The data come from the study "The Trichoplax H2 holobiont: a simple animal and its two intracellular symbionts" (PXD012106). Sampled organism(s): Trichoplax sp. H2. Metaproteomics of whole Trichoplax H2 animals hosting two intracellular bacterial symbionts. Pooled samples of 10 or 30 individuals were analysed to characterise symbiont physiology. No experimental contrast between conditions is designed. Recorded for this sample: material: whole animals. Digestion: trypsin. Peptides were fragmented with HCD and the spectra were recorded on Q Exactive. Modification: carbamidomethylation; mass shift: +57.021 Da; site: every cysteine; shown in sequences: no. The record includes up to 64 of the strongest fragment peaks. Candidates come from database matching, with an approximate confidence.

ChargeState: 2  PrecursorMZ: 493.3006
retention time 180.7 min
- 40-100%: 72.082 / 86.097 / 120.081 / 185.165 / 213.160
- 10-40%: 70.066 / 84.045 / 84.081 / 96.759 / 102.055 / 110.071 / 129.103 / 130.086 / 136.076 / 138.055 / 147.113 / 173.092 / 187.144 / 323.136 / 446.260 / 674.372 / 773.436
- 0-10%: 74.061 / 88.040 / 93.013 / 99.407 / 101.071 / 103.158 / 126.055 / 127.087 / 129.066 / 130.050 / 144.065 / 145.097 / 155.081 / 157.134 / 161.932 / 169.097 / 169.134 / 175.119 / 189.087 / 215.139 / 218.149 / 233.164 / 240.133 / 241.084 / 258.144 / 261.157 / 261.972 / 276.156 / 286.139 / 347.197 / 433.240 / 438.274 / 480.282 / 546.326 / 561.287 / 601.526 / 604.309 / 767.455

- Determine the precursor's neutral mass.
  984.587 Da = 2 × (m/z − 1.00728).

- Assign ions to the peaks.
  147.113 y1 +K, 276.156 y2 +E, 446.260 y4 +GI, 561.287 y5 +D, 674.372 y6 +L, 773.436 y7 +V, 213.160 b2 +VL, 129.103 y1-H2O, 130.086 y1-NH3, 258.144 y2-H2O, 185.165 a2, 286.139 int LDG, 72.082 imm. V, 84.045 imm. E-H2O, 84.081 imm. K-NH3, 86.097 imm. L/I, 88.040 imm. D, 102.055 imm. E

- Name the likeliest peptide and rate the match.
  VLVLDGIEK, almost certain

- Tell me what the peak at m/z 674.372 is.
  Peak m/z 674.372 -> y6: the last 6 residues (LDGIEK), charge 1+.

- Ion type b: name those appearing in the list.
  b2.

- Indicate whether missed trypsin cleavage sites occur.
  No.

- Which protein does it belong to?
  von Willebrand factor A domain-containing protein 8 (TRIADDRAFT_52086, B3RLQ7, Trichoplax adhaerens), residues 151 to 159.